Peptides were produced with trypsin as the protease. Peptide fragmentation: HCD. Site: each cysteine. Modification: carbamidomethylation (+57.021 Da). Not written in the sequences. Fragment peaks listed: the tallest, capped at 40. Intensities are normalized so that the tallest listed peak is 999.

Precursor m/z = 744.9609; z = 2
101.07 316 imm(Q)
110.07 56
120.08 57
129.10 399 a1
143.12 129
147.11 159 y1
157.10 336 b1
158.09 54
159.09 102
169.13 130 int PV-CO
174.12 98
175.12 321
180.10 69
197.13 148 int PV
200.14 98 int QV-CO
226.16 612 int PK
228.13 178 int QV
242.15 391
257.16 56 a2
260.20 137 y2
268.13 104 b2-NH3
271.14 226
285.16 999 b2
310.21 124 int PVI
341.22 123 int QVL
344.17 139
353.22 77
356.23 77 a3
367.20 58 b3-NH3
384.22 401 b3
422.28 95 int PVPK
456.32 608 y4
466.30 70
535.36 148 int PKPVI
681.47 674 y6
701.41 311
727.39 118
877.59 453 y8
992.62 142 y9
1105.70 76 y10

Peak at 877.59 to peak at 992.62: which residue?
Here the gap is 115.03, a match for aspartate (D) with its residue mass of 115.03.

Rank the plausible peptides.
[Carbamyl]-LQVLDPVPKPVIK [high]

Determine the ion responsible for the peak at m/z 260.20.
The peak at m/z 260.20 is y2: the last 2 residues (IK), charge 1+.

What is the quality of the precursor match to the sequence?
Theoretical m/z 744.9611; mass error -0.2 ppm.